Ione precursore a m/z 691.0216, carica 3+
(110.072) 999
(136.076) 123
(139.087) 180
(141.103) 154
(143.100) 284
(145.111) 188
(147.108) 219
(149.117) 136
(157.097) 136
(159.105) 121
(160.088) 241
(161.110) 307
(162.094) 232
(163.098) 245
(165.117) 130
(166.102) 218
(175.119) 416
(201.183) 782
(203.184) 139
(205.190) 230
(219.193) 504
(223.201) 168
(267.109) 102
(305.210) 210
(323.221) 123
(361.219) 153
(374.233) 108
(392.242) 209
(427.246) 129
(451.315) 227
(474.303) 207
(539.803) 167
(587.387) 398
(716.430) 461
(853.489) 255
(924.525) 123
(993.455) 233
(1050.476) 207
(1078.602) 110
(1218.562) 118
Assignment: [+304.2054]-SWGEGGDGPAHEIIVSR [0.99]
Precursor error: -0.4 ppm
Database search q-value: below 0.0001
Organism: Acanthochromis polyacanthus
Precursor neutral mass: 2070.043 Da
Stretches of unproven order: W2-D7, V15-S16
Explained peaks: imm. H at 110.072; y1 at 175.119; internal HE at 267.109; tag ion at 305.210; y3 at 361.219; b1 at 392.242; y7²⁺ at 427.246; y4 at 474.303; y10²⁺ at 539.803; y5 at 587.387; y6 at 716.430; y7 at 853.489; y8 at 924.525; b7 at 993.455; b8 at 1050.476; y10 at 1078.602; b10 at 1218.562

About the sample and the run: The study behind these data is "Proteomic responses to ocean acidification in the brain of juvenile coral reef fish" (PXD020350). The analysed material came from Acanthochromis polyacanthus. The sample: material: whole brain; time: juvenile, 5 weeks old; extract: protein, tryptic peptides, SCX fractionated; mixed channels: control and elevated CO2 (short-term, long-term, inter-generational) for sensitive and tolerant parental phenotypes. Peptides were produced with trypsin as the protease. Instrument | Q Exactive HF.